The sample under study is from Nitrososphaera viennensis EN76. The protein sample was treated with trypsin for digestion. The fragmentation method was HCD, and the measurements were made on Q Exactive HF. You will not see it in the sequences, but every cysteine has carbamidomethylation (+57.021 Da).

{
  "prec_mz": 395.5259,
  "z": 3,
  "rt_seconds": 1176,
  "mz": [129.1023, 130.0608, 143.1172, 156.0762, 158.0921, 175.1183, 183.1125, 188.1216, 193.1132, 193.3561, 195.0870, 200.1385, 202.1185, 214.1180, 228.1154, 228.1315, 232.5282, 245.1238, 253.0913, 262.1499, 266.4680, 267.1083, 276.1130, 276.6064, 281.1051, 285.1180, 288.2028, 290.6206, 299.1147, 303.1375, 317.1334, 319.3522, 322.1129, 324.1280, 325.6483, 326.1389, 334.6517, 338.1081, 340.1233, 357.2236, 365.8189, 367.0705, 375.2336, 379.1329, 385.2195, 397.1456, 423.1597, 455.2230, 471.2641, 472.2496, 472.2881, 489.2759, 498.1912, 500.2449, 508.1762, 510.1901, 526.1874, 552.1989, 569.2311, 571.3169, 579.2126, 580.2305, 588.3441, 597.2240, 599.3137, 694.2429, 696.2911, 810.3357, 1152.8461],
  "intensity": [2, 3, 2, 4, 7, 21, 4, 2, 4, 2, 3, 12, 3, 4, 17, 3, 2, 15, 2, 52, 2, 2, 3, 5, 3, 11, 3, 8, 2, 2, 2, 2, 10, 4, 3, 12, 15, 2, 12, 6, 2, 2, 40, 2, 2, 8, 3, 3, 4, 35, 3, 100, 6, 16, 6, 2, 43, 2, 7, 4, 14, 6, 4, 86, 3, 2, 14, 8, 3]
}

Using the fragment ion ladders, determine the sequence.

The neutral mass calculated from the precursor m/z 395.5259 and charge 3+ is 1183.556 Da.

From the C-terminus, the y series, with water plus one proton (19.018) as its origin:
y1 175.1183: +156.1005 = R
y2 262.1499: +87.0316 = S
y3 375.2336: +113.0837 = L/I
y4 489.2759: +114.0423 = N
y5 588.3441: +99.0682 = V
What remains between the final y ion and the whole peptide (MH+)? 596.22 = a stretch of undetermined residues

b ladder as read from the N-terminus, with a proton (1.007) as the base:
b 340.1233: +339.1160 = a stretch of undetermined residues
b 397.1456: +57.0223 = G
b 526.1874: +129.0418 = E
b 597.2240: +71.0366 = A
b 696.2911: +99.0671 = V
b 810.3357: +114.0446 = N
Last b -> MH+ - H2O (whole peptide): 356.22 = a stretch of undetermined residues

These singly charged ions give only part of the sequence: [gap 339.1160]GEAVNLSR. Read L as L or I.

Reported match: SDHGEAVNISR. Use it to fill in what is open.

SDH weighs 339.118, for the gap of 339.1160.
Peptide mass: 1183.558 Da (calculated).

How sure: 99%
Peak identities: 489.2759 [y4]; 597.2240 [b6]; 262.1499 [y2]; 526.1874 [b5]; 375.2336 [y3]; 472.2496 [y4-NH3]; 175.1183 [y1]; 245.1238 [y2-NH3]; 579.2126 [b6-H2O]; 696.2911 [b7]; 200.1385 [int(NI-CO)]; 340.1233 [b3]; 322.1129 [b3-H2O]; 397.1456 [b4]; 810.3357 [b8]; 158.0921 [y1-NH3]; 569.2311 [a6]; 498.1912 [a5]; 508.1762 [b5-H2O]; 357.2236 [y3-H2O]; 571.3169 [y5-NH3]; 324.1280 [int(HGE)]; 471.2641 [y4-H2O]; 588.3441 [y5]; 214.1180 [int(VN)]; 195.0870 [int(HG)]; 228.1315 [int(NI)]; 299.1147 [b6^2+]; 379.1329 [b4-H2O]; 253.0913 [int(DH)]; 188.1216 [y3^2+]